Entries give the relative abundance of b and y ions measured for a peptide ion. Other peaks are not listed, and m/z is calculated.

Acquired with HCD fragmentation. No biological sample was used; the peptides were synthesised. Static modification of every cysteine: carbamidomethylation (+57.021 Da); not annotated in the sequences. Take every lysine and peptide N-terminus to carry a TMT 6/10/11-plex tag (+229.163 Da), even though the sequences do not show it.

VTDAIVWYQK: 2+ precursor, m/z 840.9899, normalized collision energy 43
329.239:32 = b1
376.276:35 = y1
430.286:7 = b2
504.334:24 = y2
545.313:100 = b3
616.350:70 = b4
667.398:23 = y3
729.434:59 = b5
828.503:31 = b6
853.477:25 = y4
952.545:12 = y5
1014.582:6 = b7

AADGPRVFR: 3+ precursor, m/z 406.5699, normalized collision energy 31
175.119:9 = y1
301.207:5 = b1
322.187:6 = y2
337.708:2 = y5^2+
366.219:100 = y6^2+
372.244:9 = b2
399.227:5 = b6^2+
421.256:10 = y3
448.761:2 = b7^2+
459.251:2 = y8^2+
487.271:49 = b3
522.295:3 = b8^2+
544.293:11 = b4

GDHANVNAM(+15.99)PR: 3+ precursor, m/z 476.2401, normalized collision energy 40
175.119:5 = y1
270.142:100 = b3^2+
272.172:10 = y2
287.192:1 = b1
305.661:28 = b4^2+
362.682:51 = b5^2+
402.219:59 = b2
412.217:7 = b6^2+
419.207:2 = y3
469.238:4 = b7^2+
490.244:7 = y4
504.757:2 = b8^2+
539.278:27 = b3
604.287:10 = y5
610.315:5 = b4
703.356:3 = y6
724.358:3 = b5
817.398:3 = y7

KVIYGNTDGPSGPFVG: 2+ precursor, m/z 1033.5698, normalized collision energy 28
175.108:2 = y2
322.176:3 = y3
419.229:40 = y4
476.250:15 = y5
587.428:14 = b1
660.335:22 = y7
675.395:86 = b8^2+
686.497:15 = b2
703.906:35 = b9^2+
717.357:38 = y8
752.432:14 = b10^2+
795.948:51 = b11^2+
799.581:23 = b3
824.459:88 = b12^2+
832.384:3 = y9
872.985:16 = b13^2+
933.431:2 = y10
946.520:100 = b14^2+
962.644:15 = b4
996.054:75 = b15^2+
1019.665:4 = b5
1104.496:2 = y12
1133.708:9 = b6
1234.756:7 = b7
1267.559:1 = y13
1349.783:29 = b8
1406.804:11 = b9
1590.889:3 = b11
1647.911:4 = b12

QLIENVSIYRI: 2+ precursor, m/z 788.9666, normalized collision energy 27
358.229:72 = b1
451.266:10 = y3
471.313:45 = b2
564.350:6 = y4
584.397:36 = b3
651.382:16 = y5
713.440:36 = b4
723.419:100 = b10^2+
827.482:14 = b5
864.494:31 = y7
926.551:17 = b6
993.536:28 = y8
1013.583:18 = b7
1106.620:27 = y9
1126.667:13 = b8
1219.704:37 = y10

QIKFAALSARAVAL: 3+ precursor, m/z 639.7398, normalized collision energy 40
120.081:16 = immonium F
132.102:27 = y1
203.139:22 = y2
358.229:100 = b1
414.789:48 = b3^2+
471.313:28 = b2
488.323:41 = b4^2+
523.842:73 = b5^2+
529.346:7 = y5
559.360:100 = b6^2+
600.383:13 = y6
615.902:69 = b7^2+
659.418:53 = b8^2+
687.415:31 = y7
694.937:28 = b9^2+
723.953:29 = y12^2+
772.987:6 = b10^2+
780.495:30 = y13^2+
800.499:43 = y8
871.536:34 = y9
942.573:29 = y10
1089.641:35 = y11

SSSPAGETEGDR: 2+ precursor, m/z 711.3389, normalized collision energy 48
175.119:100 = y1
317.202:25 = b1
347.167:33 = y3
404.234:25 = b2
476.210:6 = y4
491.266:35 = b3
577.258:16 = y5
659.356:12 = b5
716.378:17 = b6
763.322:4 = y7
845.420:14 = b7
931.412:8 = y9
946.468:3 = b8
1105.476:5 = y11